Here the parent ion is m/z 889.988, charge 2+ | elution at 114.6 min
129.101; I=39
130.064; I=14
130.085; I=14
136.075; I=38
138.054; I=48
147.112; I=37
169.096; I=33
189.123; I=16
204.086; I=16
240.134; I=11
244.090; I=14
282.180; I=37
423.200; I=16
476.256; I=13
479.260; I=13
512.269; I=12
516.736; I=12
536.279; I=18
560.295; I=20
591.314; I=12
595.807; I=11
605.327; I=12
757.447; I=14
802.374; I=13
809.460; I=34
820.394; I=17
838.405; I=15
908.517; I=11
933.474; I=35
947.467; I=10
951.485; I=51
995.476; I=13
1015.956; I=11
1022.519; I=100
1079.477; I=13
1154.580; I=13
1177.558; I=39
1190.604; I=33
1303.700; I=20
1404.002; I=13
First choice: AVDHINSTIAPALISSGL - 99%
Molecular formula: C78H131N21O26
Monoisotopic mass: 1777.9574 Da
Explained intensity: 50%
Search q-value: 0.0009
Protein's organism: Homo sapiens
Neutral mass: 1777.961 Da
Order not fixed by the main ion series: A1-H4, N6-T8, I14-S16, G17-L18
Ion assignments:
  169.096 internal AP
  189.123 y2
  240.134 internal APA
  282.180 internal IAP
  423.200 b4
  476.256 b9++
  536.279 b5
  560.295 b11++
  595.807 b12++
  757.447 y8
  820.394 b8-H2O
  838.405 b8
  933.474 b9-H2O
  951.485 b9
  1022.519 b10
  1190.604 b12
  1303.700 b13

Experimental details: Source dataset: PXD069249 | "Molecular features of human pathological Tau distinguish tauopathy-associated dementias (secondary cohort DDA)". Sampled organism(s): Homo sapiens. Sample details: material: brain tissue, Brodmann area 39; extract: sarkosyl-insoluble fraction; clinical group: corticobasal degeneration. Enzyme used for proteolysis: trypsin. Acquired on Q Exactive HF with HCD.